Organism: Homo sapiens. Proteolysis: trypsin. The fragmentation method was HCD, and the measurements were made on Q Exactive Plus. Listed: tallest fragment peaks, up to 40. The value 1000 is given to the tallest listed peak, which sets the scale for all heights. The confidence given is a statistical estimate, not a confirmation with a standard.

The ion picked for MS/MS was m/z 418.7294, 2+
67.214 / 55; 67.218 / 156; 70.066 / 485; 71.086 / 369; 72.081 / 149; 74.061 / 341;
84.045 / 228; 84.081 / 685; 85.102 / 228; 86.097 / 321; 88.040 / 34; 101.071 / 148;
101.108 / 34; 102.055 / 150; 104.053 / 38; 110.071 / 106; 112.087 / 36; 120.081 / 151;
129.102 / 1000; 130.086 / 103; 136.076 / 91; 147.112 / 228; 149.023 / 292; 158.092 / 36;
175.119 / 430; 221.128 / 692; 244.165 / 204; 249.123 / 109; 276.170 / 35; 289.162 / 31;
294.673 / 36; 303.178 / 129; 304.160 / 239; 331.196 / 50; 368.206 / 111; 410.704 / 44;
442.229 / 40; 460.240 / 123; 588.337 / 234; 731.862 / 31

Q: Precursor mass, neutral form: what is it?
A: Multiplying (m/z − 1.00728) by 2 gives a neutral mass of 835.444 Da.

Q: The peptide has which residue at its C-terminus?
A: Residue: lysine (K).

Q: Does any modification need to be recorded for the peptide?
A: None.

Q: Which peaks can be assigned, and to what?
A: y1+ at 147.112 | y2+ at 244.165 | y3+ at 331.196 | y4+ at 460.240 | y5+ at 588.337 | y5++ at 294.673 | y6++ at 368.206 | b2+ at 249.123 | y1-H2O+ at 129.102 | y1-NH3+ at 130.086 | y4-H2O+ at 442.229 | a1+ at 74.061 | a2+ at 221.128 | Imm-P at 70.066 | Imm-E-H2O at 84.045 | Imm-K-NH3 at 84.081 | Imm-K at 101.108 | Imm-E at 102.055 | Imm-F at 120.081

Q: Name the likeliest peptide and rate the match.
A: TFKESPK
ID confidence: almost certain, 99%

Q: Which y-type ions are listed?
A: y1, y2, y3, y4, y5 and y6.